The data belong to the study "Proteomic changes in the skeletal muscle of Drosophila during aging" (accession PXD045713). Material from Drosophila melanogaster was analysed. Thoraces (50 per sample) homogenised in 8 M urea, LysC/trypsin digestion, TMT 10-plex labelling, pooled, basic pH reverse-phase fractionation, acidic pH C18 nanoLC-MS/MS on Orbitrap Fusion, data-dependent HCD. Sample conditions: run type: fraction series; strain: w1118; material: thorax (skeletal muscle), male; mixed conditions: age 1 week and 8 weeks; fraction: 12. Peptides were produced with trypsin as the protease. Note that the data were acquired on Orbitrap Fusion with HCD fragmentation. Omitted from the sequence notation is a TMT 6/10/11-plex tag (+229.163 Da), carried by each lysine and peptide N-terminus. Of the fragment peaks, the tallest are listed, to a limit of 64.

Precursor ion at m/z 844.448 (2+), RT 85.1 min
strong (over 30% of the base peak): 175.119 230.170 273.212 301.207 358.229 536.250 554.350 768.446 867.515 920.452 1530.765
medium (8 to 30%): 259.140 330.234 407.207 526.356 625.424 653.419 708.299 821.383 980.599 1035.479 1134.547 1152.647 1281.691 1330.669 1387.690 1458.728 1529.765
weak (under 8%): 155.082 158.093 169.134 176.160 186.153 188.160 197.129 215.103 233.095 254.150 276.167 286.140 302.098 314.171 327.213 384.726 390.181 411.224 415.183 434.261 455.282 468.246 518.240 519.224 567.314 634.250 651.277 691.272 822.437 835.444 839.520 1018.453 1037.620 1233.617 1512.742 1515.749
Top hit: AGPVVDVLGDEMTR
P(correct): 99%
PTMs: only the fixed ones | Chemical formula: C69[13C]4H123N18[15N]O24S | Monoisotopic mass: 1686.8814 Da | Matched intensity: 90% | Measured neutral mass: 1686.881 Da
Assigned peaks:
- internal GP, 155.082
- y1-NH3, 158.093
- internal PV-CO, 169.134
- y1, 175.119
- internal PV, 197.129
- internal VD, 215.103
- cleaved tag, 230.170
- internal MT, 233.095
- internal GPV, 254.150
- y2-NH3, 259.140
- a1, 273.212
- y2, 276.167
- internal LGD, 286.140
- b1, 301.207
- internal GDE, 302.098
- internal VVD, 314.171
- a2, 330.234
- b2, 358.229
- y3-NH3, 390.181
- y3, 407.207
- internal PVVD, 411.224
- internal LGDE, 415.183
- b3, 455.282
- y9 2+, 518.240
- y4-NH3, 519.224
- a4, 526.356
- y4, 536.250
- b4, 554.350
- a5, 625.424
- y5-NH3, 634.250
- y5, 651.277
- b5, 653.419
- y6-NH3, 691.272
- y6, 708.299
- b6, 768.446
- y7, 821.383
- precursor-H2O 2+, 835.444
- a7, 839.520
- b7, 867.515
- y8, 920.452
- b8, 980.599
- y9-NH3, 1018.453
- y9, 1035.479
- b9, 1037.620
- y10, 1134.547
- b10, 1152.647
- y11, 1233.617
- b11, 1281.691
- y12, 1330.669
- y13, 1387.690